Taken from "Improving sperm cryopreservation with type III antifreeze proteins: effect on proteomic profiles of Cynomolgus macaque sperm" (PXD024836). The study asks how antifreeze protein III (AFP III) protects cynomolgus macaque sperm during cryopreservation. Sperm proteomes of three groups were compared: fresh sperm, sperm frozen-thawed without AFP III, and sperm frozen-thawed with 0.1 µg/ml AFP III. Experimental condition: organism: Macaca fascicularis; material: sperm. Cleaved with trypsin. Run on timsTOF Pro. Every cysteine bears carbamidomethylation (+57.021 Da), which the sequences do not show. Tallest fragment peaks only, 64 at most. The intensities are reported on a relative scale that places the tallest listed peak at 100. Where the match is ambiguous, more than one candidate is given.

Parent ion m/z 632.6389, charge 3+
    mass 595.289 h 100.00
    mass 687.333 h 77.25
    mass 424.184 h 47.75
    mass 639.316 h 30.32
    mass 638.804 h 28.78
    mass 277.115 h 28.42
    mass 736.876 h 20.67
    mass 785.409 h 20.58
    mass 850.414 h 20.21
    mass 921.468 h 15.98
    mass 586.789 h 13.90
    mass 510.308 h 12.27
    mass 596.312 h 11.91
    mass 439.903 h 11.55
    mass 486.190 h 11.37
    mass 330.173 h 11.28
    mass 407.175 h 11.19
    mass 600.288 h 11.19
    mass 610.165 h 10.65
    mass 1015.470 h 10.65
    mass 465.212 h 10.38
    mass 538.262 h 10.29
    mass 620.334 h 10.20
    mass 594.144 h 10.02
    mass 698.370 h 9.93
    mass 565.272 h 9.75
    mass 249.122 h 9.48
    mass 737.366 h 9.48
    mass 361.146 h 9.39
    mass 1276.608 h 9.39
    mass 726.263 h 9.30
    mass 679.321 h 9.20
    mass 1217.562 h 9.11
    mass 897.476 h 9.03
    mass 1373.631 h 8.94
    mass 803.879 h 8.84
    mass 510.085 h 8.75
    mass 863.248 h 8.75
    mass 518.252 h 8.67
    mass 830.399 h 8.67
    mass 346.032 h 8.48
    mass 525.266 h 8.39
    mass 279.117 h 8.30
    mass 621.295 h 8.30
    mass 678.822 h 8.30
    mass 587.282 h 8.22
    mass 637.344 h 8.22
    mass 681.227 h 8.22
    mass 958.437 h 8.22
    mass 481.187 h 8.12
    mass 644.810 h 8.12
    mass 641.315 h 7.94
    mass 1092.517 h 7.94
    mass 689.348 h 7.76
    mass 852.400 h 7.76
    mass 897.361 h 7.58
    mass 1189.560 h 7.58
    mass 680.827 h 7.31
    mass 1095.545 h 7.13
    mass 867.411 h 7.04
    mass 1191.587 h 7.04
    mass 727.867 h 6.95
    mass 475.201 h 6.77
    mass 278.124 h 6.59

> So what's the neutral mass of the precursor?
1894.895 Da; that is (m/z − 1.00728) times 3.

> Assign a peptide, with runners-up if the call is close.
FEFVPSPGNHFIWYR (0.99)

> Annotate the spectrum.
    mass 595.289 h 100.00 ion y9^2
    mass 687.333 h 77.25 ion y11^2
    mass 424.184 h 47.75 ion b3
    mass 639.316 h 30.32 ion none
    mass 638.804 h 28.78 ion y10^2
    mass 277.115 h 28.42 ion b2
    mass 736.876 h 20.67 ion y12^2
    mass 785.409 h 20.58 ion none
    mass 850.414 h 20.21 ion none
    mass 921.468 h 15.98 ion y6
    mass 586.789 h 13.90 ion y9-NH3^2
    mass 510.308 h 12.27 ion none
    mass 596.312 h 11.91 ion none
    mass 439.903 h 11.55 ion none
    mass 486.190 h 11.37 ion none
    mass 330.173 h 11.28 ion none
    mass 407.175 h 11.19 ion none
    mass 600.288 h 11.19 ion none
    mass 610.165 h 10.65 ion none
    mass 1015.470 h 10.65 ion none
    mass 465.212 h 10.38 ion none
    mass 538.262 h 10.29 ion y8-NH3^2
    mass 620.334 h 10.20 ion none
    mass 594.144 h 10.02 ion none
    mass 698.370 h 9.93 ion none
    mass 565.272 h 9.75 ion none
    mass 249.122 h 9.48 ion a2
    mass 737.366 h 9.48 ion none
    mass 361.146 h 9.39 ion none
    mass 1276.608 h 9.39 ion y10
    mass 726.263 h 9.30 ion none
    mass 679.321 h 9.20 ion y11-NH3^2 13C
    mass 1217.562 h 9.11 ion none
    mass 897.476 h 9.03 ion none
    mass 1373.631 h 8.94 ion y11
    mass 803.879 h 8.84 ion none
    mass 510.085 h 8.75 ion none
    mass 863.248 h 8.75 ion none
    mass 518.252 h 8.67 ion y7^2
    mass 830.399 h 8.67 ion none
    mass 346.032 h 8.48 ion none
    mass 525.266 h 8.39 ion none
    mass 279.117 h 8.30 ion none
    mass 621.295 h 8.30 ion b11-H2O^2
    mass 678.822 h 8.30 ion y11-NH3^2
    mass 587.282 h 8.22 ion none
    mass 637.344 h 8.22 ion y4
    mass 681.227 h 8.22 ion none
    mass 958.437 h 8.22 ion b9-NH3
    mass 481.187 h 8.12 ion none
    mass 644.810 h 8.12 ion none
    mass 641.315 h 7.94 ion none
    mass 1092.517 h 7.94 ion y8
    mass 689.348 h 7.76 ion none
    mass 852.400 h 7.76 ion b14-H2O^2
    mass 897.361 h 7.58 ion none
    mass 1189.560 h 7.58 ion y9
    mass 680.827 h 7.31 ion none
    mass 1095.545 h 7.13 ion none
    mass 867.411 h 7.04 ion none
    mass 1191.587 h 7.04 ion none
    mass 727.867 h 6.95 ion y12-H2O^2
    mass 475.201 h 6.77 ion none
    mass 278.124 h 6.59 ion none

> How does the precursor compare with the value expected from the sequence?
Since the calculated m/z is 632.6458, the error works out to -10.9 ppm.